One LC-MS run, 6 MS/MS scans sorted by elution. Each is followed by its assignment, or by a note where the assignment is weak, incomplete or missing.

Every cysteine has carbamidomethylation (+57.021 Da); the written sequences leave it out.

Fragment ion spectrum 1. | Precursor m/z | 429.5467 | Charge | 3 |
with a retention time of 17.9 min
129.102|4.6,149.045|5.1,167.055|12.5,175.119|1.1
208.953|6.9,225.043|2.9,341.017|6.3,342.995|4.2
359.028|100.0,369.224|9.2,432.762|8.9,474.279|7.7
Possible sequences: unknown

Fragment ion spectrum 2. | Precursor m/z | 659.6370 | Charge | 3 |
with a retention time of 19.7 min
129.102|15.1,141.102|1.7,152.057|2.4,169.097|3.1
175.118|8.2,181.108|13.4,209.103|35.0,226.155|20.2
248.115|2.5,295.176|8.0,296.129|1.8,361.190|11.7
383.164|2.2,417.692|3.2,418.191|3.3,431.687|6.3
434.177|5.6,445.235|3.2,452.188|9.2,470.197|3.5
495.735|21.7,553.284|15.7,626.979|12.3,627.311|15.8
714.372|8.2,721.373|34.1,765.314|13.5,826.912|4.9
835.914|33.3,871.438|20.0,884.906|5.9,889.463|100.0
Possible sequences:
#1 HASSS[Phospho]PESPKPAPAPGSHR (prob. 0.70)
#2 HASSSPES[Phospho]PKPAPAPGSHR (prob. 0.20)
#3 HASS[Phospho]SPESPKPAPAPGSHR (prob. 0.05)
Taxon: Homo sapiens
Marked peaks for the first candidate: y9 889.463, b2 209.103, y7 721.373, y17-H3PO4²⁺ 835.914, b10-H3PO4²⁺ 495.735, int(PK) 226.155, p-H3PO4³⁺ 13C 627.311, y5 553.284, b8-H3PO4 765.314, a2 181.108, p-H3PO4³⁺ 626.979, y7²⁺ 361.190, b5-H3PO4 452.188, y14²⁺ 714.372, y1 175.118, b9-H3PO4²⁺ 431.687, y17²⁺ 884.906, y9²⁺ 445.235, int(PA) 169.097, b4 383.164, int(PA-CO) 141.102

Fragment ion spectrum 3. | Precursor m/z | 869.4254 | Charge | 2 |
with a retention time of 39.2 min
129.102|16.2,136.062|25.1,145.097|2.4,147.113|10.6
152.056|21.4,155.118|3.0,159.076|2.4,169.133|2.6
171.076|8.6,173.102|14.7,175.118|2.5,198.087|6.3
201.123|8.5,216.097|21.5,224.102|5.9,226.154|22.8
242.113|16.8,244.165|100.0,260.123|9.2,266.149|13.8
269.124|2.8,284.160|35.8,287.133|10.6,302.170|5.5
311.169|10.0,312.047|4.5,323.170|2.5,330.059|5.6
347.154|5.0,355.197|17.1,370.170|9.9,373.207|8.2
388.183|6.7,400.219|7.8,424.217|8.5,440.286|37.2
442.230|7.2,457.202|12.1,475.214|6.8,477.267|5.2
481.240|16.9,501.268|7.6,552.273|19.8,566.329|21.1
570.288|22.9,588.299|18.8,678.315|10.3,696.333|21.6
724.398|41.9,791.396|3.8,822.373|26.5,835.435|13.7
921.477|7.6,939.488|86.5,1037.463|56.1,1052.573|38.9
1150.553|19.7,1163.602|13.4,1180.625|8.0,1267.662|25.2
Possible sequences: unidentified

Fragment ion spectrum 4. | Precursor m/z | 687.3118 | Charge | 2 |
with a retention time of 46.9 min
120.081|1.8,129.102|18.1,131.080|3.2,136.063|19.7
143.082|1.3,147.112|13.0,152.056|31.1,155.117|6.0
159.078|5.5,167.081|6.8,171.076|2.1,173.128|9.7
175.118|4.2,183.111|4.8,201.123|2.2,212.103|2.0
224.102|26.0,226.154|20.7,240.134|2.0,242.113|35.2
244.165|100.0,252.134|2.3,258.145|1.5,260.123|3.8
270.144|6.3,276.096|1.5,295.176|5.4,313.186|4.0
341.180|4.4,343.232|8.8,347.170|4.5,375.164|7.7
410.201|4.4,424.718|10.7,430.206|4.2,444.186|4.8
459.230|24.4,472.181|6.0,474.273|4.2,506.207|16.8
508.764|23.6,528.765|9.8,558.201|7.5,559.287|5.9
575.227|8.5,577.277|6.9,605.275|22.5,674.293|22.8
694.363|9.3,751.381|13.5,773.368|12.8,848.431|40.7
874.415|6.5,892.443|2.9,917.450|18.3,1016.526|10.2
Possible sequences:
#1 ASTVS[Phospho]PGGYMVPK (prob. 0.99)
Modified residues: phosphorylation on S5 | Formula: C57H93N14O21PS | Intensity explained: 66% | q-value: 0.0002 | Taxon: Homo sapiens
Marked peaks: y2 244.165, y8 848.431, b3-H2O 242.113, y9-H3PO4²⁺ 459.230, y10-H3PO4²⁺ 508.764, int(PGGYMV) 605.275, y2-H2O 226.154, y9-H3PO4 917.450, y1-H2O 129.102, int(PGGYM) 506.207, y7 751.381, y1 147.112, y8²⁺ 424.718, y10-H3PO4 1016.526, int(TV-CO) 173.128, y6 694.363, y3 343.232, int(PGGY) 375.164, y11-H3PO4²⁺ 559.287, b2 159.078, int(TV-H2O) 183.111, b4-H2O 341.180, y4 474.273, b3 260.123, a2 131.080, int(TV) 201.123, int(PGG) 212.103

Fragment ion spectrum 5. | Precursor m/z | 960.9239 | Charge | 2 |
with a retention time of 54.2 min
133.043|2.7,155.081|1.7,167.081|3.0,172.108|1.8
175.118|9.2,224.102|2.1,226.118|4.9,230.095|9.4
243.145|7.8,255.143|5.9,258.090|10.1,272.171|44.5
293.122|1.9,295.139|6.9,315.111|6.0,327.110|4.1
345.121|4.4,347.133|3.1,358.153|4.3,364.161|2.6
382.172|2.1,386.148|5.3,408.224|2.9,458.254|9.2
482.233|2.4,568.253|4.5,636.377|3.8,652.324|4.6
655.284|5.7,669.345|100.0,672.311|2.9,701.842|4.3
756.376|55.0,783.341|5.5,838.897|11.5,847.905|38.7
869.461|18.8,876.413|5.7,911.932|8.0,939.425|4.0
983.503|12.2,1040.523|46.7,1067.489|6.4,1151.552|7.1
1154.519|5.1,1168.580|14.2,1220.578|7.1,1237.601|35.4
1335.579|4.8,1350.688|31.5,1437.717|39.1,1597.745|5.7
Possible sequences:
#1 AGPCSLS[Phospho]QGNLSPNWPR (prob. 0.99)
Modified residues: phosphorylation on S7 | Formula: C78H122N25O28PS | Intensity explained: 89% | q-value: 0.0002 | Taxon: Homo sapiens
Marked peaks: y5 669.345, y6 756.376, y9 1040.523, y2 272.171, y13-H3PO4 1437.717, y15-H3PO4²⁺ 847.905, y11-H3PO4 1237.601, y12-H3PO4 1350.688, y7 869.461, y10 1168.580, y8 983.503, int(PC) 258.090, int(PC-CO) 230.095, y3 458.254, y1 175.118, p-H3PO4²⁺ 911.932, y10-NH3 1151.552, b11-H3PO4 1067.489, int(GPC) 315.111, y2-NH3 255.143, y14-H3PO4 1597.745, y16-H3PO4²⁺ 876.413, b7-H3PO4 655.284, b8-H3PO4 783.341, b4 386.148, b12-H3PO4 1154.519, b3 226.118, y11 1335.579, y5-NH3 652.324, b6-H2O 568.253, int(PCS) 345.121, a4 358.153, int(PCS-H2O) 327.110, imm. C(cam) 133.043, int(GP) 155.081

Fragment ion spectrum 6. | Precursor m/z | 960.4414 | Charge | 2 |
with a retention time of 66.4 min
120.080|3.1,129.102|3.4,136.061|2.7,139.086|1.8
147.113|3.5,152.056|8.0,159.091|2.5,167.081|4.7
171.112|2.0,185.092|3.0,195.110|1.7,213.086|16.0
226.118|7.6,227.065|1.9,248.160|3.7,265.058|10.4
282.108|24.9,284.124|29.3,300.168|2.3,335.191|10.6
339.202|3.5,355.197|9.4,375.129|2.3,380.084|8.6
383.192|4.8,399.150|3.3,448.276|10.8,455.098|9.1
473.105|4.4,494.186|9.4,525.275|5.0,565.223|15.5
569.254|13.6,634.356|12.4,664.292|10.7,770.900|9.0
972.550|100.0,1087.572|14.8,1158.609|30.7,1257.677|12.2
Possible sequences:
#1 NANEWVCFKCYLSTK (prob. 0.65)
Marked peaks: y4 448.276, y3 335.191, y2 248.160, y1 147.113, y1-H2O 129.102, imm. F 120.080, imm. W 159.091

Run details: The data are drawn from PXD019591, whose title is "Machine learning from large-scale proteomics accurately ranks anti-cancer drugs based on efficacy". The sample was prepared from Homo sapiens. Sample details: material: cancer cell line. Proteins were subjected to digestion with trypsin. Acquisition instrument: Q Exactive Plus.